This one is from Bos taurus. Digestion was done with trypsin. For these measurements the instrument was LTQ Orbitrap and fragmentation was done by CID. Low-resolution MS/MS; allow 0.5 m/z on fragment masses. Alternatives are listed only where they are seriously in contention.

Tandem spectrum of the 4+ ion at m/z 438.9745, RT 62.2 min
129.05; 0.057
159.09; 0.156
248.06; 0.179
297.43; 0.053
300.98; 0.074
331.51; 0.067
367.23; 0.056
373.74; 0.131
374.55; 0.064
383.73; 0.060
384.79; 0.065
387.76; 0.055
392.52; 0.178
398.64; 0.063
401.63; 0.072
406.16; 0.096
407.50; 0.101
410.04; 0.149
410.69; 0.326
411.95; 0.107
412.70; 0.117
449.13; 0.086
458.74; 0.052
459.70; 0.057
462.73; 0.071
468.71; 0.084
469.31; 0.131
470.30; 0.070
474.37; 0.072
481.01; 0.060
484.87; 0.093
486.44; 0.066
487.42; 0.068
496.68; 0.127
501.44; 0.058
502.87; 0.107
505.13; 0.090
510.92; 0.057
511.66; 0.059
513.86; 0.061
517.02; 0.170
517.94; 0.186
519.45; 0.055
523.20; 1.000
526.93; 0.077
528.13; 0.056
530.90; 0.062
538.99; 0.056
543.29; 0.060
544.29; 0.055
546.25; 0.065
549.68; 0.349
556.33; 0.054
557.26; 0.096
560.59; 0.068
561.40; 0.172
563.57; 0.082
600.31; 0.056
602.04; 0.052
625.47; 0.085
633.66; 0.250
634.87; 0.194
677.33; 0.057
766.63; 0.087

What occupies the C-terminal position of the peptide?
K (lysine).

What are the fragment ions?
129.05	y1-H2O
159.09	a2
248.06	y2
383.73	y7^2+
449.13	y8^2+
468.71	y12^3+
505.13	y4
523.20	b9^2+ or y13^3+
633.66	y11^2+

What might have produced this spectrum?
DAYHKQIMGGFKETK
Assignment confidence: very high

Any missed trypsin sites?
2, namely after K5 and K12.

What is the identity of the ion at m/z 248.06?
The peak at m/z 248.06 is y2: the last 2 residues (TK), charge 1+.

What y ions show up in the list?
y2, y4, y7, y8, y11 and y12.

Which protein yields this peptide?
Protein kinase C and casein kinase substrate in neurons protein 1 (PACSIN1, A7MBI0), residues 119 to 133.